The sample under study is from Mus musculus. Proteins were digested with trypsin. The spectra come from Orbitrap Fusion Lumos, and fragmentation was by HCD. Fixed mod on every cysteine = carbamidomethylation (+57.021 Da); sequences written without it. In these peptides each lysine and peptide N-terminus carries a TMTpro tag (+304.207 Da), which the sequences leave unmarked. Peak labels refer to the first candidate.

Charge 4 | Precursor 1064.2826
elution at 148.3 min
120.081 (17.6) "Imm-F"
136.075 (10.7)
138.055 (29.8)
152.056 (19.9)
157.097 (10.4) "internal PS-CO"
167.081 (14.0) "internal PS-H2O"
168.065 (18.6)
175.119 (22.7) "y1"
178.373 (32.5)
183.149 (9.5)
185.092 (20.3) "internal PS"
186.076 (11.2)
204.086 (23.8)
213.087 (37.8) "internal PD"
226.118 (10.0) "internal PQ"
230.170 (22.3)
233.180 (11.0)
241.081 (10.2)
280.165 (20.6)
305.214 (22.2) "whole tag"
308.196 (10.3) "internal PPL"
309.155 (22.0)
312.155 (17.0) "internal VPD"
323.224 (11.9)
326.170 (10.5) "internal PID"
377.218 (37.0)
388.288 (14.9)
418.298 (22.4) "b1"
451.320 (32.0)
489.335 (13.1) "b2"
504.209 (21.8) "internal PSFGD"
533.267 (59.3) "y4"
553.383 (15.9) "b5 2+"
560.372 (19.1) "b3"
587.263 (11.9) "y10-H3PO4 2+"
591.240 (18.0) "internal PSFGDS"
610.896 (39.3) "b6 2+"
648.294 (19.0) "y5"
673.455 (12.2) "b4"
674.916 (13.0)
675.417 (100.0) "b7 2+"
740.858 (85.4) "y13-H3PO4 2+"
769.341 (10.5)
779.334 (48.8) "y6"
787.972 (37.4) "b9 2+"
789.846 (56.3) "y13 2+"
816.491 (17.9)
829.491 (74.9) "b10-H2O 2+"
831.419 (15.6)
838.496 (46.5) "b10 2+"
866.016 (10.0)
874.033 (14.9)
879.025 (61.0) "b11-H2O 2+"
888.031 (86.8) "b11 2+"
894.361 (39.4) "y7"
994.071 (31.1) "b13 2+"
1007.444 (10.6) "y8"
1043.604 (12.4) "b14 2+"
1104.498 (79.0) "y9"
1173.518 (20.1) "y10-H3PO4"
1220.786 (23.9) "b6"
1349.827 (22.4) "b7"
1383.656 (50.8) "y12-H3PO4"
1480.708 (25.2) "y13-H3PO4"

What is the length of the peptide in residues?
A total of 33 residues.

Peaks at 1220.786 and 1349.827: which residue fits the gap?
Gap 129.041: glutamate (E), residue mass 129.043.

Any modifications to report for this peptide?
Yes, namely phosphorylation on S24.

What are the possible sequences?
LAALKDEPQTVPDVPSFGDSPPLS[+79.9663]PIDMDTQER (prob. 99%)

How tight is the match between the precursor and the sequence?
Theory gives m/z 1064.2848; the error is then -2.0 ppm.

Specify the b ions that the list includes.
b1, b2, b3, b4, b5, b6, b7, b9, b10, b11, b13 and b14.

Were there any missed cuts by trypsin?
Missed after K5; count 1.

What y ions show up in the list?
y1, y4, y5, y6, y7, y8, y9 and y13.